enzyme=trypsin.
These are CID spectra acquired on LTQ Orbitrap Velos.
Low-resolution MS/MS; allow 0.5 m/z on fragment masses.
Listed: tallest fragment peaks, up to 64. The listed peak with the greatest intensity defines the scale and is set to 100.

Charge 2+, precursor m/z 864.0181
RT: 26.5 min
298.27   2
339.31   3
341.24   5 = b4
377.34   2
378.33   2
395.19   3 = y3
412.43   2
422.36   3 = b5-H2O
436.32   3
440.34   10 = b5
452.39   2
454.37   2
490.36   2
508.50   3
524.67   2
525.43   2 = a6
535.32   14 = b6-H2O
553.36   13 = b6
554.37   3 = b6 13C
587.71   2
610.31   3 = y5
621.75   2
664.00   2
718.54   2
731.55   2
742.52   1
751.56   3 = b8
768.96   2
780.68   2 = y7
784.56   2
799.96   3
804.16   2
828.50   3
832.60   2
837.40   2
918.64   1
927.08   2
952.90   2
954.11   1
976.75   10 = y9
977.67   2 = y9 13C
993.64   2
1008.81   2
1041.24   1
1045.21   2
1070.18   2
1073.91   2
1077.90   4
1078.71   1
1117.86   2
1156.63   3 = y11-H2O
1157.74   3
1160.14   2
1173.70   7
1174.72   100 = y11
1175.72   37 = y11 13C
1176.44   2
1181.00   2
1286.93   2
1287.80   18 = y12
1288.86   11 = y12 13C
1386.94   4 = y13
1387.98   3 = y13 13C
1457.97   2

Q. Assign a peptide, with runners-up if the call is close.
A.
  TPAAVLPTPVAVSQPIR(+10.01) - secure, 99%

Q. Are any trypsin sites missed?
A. The peptide contains none.

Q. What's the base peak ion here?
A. That peak, m/z 1174.72, is y11: the last 11 residues (PTPVAVSQPIR), charge 1+.

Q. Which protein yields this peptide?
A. Afadin (Afdn, Q9QZQ1), residues 1345 to 1361.

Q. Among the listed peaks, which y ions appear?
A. y3, y5, y7, y9, y11, y12 and y13.